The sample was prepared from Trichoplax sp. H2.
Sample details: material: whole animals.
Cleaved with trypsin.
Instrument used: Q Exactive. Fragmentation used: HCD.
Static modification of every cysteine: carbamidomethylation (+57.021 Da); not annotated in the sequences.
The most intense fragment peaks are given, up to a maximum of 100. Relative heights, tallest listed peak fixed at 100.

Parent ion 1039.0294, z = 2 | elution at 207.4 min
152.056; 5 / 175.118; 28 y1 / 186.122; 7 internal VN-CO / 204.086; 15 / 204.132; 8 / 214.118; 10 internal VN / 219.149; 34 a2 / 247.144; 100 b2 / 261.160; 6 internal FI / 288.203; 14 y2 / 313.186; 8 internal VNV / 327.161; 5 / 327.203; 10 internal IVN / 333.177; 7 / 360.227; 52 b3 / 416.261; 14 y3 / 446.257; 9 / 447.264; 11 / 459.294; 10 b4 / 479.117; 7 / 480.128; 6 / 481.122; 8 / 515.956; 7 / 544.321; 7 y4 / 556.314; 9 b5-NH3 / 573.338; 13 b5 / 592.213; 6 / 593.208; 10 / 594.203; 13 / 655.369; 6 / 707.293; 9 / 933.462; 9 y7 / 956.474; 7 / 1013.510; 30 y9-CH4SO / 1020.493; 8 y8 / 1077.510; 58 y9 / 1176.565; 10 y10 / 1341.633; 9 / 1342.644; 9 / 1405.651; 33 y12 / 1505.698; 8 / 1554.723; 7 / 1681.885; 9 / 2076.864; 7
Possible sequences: {"VFIVNVDNVGSNQM[Oxidation]QQIR": 0.99}
PTMs: oxidation on M14
Chemical formula: C88H145N27O29S
Calculated monoisotopic mass: 2076.0422 Da
Share of listed intensity explained: 71%
Backbone bonds with an ion: 13 of 17
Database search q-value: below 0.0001
From protein: 60S acidic ribosomal protein P0 (TRIADDRAFT_63360, B3S429)
Residues: 27-44
Precursor neutral mass: 2076.044 Da
Stretches of unproven order: V1-F2, D7-N8, N12-M14